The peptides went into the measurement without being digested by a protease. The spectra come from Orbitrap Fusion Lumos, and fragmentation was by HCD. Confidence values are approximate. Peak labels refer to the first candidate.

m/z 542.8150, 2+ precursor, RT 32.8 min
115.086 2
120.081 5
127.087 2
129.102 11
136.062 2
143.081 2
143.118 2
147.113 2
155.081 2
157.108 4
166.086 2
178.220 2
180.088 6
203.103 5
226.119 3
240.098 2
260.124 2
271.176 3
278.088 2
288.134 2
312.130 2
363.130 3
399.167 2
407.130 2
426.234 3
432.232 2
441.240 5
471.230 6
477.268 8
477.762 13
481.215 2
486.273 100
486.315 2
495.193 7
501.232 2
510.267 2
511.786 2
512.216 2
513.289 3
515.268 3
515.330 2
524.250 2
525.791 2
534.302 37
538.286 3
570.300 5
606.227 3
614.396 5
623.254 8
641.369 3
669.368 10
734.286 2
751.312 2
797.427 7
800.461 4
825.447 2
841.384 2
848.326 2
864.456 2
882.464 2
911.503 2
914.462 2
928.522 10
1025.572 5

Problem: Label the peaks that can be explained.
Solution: y2-NH3 = 271.176, b4 = 471.230, b8 2+ = 477.268, y4 = 515.330, p-NH3 2+ = 534.302, b5 = 570.300, y5 = 614.396, a6 = 641.369, b6 = 669.368, b7 = 797.427, y7 = 800.461, y8-NH3 = 911.503, y8 = 928.522

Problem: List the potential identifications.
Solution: RQGEVVQRL (confidence 99%)

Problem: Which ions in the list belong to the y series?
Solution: y4, y5, y7 and y8.